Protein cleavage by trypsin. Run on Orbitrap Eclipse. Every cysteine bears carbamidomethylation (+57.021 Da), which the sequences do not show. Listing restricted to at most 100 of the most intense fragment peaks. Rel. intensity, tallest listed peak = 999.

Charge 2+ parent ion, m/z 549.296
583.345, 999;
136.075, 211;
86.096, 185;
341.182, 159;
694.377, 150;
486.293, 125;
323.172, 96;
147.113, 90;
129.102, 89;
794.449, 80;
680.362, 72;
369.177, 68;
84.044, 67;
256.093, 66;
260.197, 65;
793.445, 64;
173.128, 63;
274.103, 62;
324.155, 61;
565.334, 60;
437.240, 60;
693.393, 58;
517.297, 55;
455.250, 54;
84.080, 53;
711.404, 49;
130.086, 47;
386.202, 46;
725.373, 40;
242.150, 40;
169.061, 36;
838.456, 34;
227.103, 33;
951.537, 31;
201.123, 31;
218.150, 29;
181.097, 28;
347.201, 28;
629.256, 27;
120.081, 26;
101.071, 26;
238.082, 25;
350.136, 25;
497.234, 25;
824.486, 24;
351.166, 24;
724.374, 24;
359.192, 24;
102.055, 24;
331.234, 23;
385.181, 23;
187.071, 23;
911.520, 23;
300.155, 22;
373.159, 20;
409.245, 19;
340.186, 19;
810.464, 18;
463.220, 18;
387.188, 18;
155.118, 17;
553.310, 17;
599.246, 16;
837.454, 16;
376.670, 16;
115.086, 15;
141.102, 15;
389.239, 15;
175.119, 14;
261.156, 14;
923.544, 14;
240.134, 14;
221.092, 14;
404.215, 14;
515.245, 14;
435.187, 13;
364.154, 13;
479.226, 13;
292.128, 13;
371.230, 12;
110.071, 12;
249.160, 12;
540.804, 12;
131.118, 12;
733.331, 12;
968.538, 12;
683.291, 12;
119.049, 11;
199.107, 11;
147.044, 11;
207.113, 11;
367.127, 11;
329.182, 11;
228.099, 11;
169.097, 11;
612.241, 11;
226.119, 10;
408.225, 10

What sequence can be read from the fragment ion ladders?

Precursor m/z = 549.296, charge = 2+, neutral mass = 1096.577 Da.

y-ion series, C-terminus onward, starting at 19.018 (water plus a proton):
y1 147.113: +128.095 = K
y2 260.197: +113.084 = L/I
y3 389.239: +129.042 = E
y4 486.293: +97.054 = P
y5 583.345: +97.052 = P
y6 711.404: +128.059 = Q
y7 824.486: +113.082 = L/I
y8 911.520: +87.034 = S
y9 968.538: +57.018 = G
From: last y ion; to: whole peptide (MH+); difference: 129.05 = E

The b series is read from the N-terminus and starts from a proton (1.007):
b 187.071: +186.064 = a gap that may be W, or A + D, or E + G (this step gives no order)
b 274.103: +87.032 = S
b 387.188: +113.085 = L/I
b 515.245: +128.057 = Q

It matches EGSLQPPEIK, which is 1096.576 Da by calculation. Telling L from I takes more than these masses.

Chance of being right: 99%
Peak annotations: {"84.044": "Imm-E-H2O", "84.080": "Imm-K-NH3", "86.096": "Imm-L/I", "101.071": "Imm-Q", "102.055": "a1", "129.102": "y1-H2O", "130.086": "y1-NH3", "147.113": "y1", "169.061": "b2-H2O", "173.128": "internal SL-CO", "187.071": "b2", "199.107": "internal PE-CO", "201.123": "internal SL", "226.119": "internal QP", "227.103": "internal PE", "242.150": "internal LQ", "256.093": "b3-H2O", "260.197": "y2", "274.103": "b3", "323.172": "internal QPP", "324.155": "internal PPE", "329.182": "internal SLQ", "340.186": "internal PEI", "347.201": "y6-H2O++", "359.192": "a4", "369.177": "b4-H2O", "371.230": "y3-H2O", "386.202": "internal GSLQ", "387.188": "b4", "389.239": "y3", "437.240": "internal PPEI", "486.293": "y4", "497.234": "b5-H2O", "515.245": "b5", "565.334": "y5-H2O", "583.345": "y5", "693.393": "y6-H2O", "694.377": "y6-NH3", "711.404": "y6", "824.486": "y7", "911.520": "y8", "968.538": "y9"}